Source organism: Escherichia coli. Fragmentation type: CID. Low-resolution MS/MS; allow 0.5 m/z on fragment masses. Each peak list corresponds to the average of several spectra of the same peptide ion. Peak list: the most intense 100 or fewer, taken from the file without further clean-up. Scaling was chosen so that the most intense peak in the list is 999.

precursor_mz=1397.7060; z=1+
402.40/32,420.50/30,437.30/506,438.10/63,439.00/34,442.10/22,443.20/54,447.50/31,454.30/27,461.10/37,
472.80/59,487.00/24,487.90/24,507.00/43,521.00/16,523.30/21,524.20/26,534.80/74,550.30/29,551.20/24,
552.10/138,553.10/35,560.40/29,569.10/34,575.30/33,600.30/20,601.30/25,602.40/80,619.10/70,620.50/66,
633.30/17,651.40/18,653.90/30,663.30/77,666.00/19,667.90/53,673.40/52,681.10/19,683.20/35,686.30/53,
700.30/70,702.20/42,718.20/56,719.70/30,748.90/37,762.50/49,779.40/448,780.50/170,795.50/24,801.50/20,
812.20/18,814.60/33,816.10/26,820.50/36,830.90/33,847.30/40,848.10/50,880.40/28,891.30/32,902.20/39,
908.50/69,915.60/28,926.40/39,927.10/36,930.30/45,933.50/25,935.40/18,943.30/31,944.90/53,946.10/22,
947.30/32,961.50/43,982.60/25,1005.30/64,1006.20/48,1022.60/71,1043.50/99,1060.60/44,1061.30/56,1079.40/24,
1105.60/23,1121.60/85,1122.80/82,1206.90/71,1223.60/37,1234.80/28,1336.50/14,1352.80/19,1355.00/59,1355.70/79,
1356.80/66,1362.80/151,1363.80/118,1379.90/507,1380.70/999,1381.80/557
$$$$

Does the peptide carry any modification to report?
Modifications to report: none.

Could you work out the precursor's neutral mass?
It comes to 1396.699 Da, via (m/z − 1.00728) × 1.

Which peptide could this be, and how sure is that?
{"YIVNEVQDVYR": "99%"}

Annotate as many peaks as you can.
[(437.30, "y3"), (779.40, "y6"), (1121.60, "y9"), (1043.50, "b9-NH3"), (1379.90, "parent-H2O"), (1380.70, "parent-NH3"), (438.10, "y3 13C"), (780.50, "y6 13C")]